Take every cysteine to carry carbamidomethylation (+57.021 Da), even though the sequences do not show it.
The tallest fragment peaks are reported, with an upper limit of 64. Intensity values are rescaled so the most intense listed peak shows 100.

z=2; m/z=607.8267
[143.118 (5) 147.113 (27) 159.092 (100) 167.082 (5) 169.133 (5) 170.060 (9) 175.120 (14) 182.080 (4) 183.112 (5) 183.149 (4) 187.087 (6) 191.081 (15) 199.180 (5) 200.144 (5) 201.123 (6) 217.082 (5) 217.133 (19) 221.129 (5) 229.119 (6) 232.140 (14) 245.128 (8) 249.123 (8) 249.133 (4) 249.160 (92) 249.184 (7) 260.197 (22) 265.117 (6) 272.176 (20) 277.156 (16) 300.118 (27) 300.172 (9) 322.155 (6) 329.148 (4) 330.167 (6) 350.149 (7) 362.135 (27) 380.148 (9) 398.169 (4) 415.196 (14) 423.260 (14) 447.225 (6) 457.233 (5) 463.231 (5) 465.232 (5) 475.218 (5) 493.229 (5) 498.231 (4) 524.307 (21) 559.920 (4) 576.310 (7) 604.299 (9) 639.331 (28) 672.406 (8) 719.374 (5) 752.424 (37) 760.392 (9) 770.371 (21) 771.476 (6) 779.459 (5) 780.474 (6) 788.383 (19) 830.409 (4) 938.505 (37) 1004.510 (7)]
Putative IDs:
  LYWLDTYLK (0.99)
Mods: none
Elemental formula: C61H87N11O15
Mass error: +0.4 ppm
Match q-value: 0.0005
Protein: Low-density lipoprotein receptor-related protein 2 (LRP2, F6ZGI6)
Position in protein: 3290-3298
Neutral mass: 1213.639 Da
Order taken from the database: L1-Y2
Fragment assignments:
- 147.113: y1
- 159.092: imm W
- 201.123: LD-CO internal
- 217.082: DT internal
- 229.119: LD internal
- 249.160: a2
- 260.197: y2
- 265.117: TY internal
- 272.176: WL-CO internal
- 277.156: b2
- 300.172: WL internal
- 322.155: YW-CO internal
- 330.167: LDT internal
- 350.149: YW internal
- 362.135: DTY-H2O internal
- 380.148: DTY internal
- 415.196: WLD internal
- 423.260: y3
- 463.231: b3
- 493.229: LDTY internal
- 524.307: y4
- 576.310: b4
- 639.331: y5
- 752.424: y6
- 938.505: y7

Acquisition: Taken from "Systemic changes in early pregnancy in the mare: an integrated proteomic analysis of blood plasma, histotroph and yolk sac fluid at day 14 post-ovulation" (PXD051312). The sample is from Equus caballus. Cleaved with trypsin. Ions fragmented via HCD.